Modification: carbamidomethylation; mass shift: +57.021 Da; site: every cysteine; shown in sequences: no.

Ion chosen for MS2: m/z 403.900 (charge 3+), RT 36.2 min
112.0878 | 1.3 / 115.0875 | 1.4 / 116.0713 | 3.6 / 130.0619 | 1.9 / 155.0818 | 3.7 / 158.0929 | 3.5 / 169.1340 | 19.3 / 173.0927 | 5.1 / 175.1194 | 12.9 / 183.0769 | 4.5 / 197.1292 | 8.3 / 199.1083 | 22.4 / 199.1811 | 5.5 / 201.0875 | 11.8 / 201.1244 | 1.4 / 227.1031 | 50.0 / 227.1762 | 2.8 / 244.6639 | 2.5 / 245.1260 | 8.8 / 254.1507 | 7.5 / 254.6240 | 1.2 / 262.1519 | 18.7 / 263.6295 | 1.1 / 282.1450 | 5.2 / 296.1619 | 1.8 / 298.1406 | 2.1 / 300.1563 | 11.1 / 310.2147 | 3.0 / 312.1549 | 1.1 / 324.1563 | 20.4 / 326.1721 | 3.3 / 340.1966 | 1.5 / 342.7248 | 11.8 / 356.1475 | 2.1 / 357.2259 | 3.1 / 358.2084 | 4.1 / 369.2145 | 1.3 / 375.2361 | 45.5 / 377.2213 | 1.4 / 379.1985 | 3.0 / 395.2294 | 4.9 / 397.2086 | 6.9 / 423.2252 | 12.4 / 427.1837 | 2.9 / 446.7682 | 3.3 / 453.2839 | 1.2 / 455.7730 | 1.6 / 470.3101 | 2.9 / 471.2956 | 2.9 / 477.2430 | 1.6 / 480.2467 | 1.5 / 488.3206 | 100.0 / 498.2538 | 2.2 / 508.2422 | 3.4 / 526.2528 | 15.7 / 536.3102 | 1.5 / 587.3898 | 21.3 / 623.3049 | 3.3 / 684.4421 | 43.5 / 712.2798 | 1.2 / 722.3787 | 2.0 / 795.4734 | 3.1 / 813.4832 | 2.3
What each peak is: 488.32: y4, 227.10: int. PE, 375.24: y3, 684.44: y6, 199.11: int. PE-CO, 587.39: y5, 324.16: int. PEP, 169.13: int. VP-CO, 262.15: y2, 526.25: b5, 175.12: y1, 423.23: int. VPEP, 342.72: y6^2+, 201.09: b2, 300.16: b3, 245.13: y2-NH3, 197.13: int. VP, 397.21: b4, 199.18: int. LL-CO, 282.15: b3-H2O, 173.09: a2, 183.08: b2-H2O, 358.21: y3-NH3, 158.09: y1-NH3, 508.24: b5-H2O, 623.30: b6, 446.77: y8-H2O^2+, 326.17: int. VPE, 795.47: y7-H2O, 357.23: y3-H2O, 310.21: int. PVL, 379.20: b4-H2O, 470.31: y4-H2O, 471.30: y4-NH3, 227.18: int. LL, 244.66: y4^2+, 813.48: y7, 498.25: a5, 722.38: b7, 455.77: y8^2+, 536.31: int. PEPVL, 201.12: int. LS, 112.09: immonium R-NH3, 369.21: a4
Best candidate: EAVPEPVLLSR (0.99)
Mods: none
Monoisotopic mass: 1208.6765 Da
Share of listed intensity explained: 92%
Organism: Homo sapiens
Neutral mass: 1208.678 Da

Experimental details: The sample originates from Homo sapiens. The digesting enzyme was trypsin. Fragment ions were generated by HCD.